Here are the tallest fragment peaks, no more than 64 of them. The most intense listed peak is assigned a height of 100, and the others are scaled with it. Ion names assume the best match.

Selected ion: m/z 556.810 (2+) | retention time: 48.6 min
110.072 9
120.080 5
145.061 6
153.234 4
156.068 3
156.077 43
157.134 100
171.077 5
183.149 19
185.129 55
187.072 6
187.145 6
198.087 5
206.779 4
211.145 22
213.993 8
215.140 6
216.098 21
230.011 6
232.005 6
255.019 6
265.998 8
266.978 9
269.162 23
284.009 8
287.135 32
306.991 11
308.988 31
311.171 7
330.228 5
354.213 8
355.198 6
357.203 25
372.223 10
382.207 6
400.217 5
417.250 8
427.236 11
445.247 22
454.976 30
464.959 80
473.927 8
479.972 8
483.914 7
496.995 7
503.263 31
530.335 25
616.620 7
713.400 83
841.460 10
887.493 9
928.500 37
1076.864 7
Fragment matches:
| m/z | ion |
|---|---|
| 156.077 | y1 +H |
| 269.162 | y2 +I |
| 503.263 | y4 +SF |
| 713.400 | y6 +PI |
| 357.203 | y6++ |
| 841.460 | y8 +GA |
| 928.500 | y9 +S |
| 185.129 | b2 +AL |
| 400.217 | b5 +SGA |
| 311.171 | b4-H2O |
| 382.207 | b5-H2O |
| 157.134 | a2 |
| 372.223 | a5 |
| 145.061 | int. SG |
| 183.149 | int. PI-CO |
| 198.087 | int. SGA-H2O |
| 211.145 | int. PI |
| 216.098 | int. SGA |
| 445.247 | int. PISF |
| 110.072 | immonium H |
| 120.080 | immonium F |
ID: ALSGAPISFIH (0.99)
Elemental formula: C52H81N13O14
Monoisotopic mass: 1111.6026 Da
Intensity explained: 59%
Backbone bonds with an ion: 6 of 10
Organism: Homo sapiens
Observed mass: 1111.605 Da
Order taken from the database: A1-L2, G4-A5, P6-I7, S8-F9

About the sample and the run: Sample species: Homo sapiens. Fragmentation: HCD.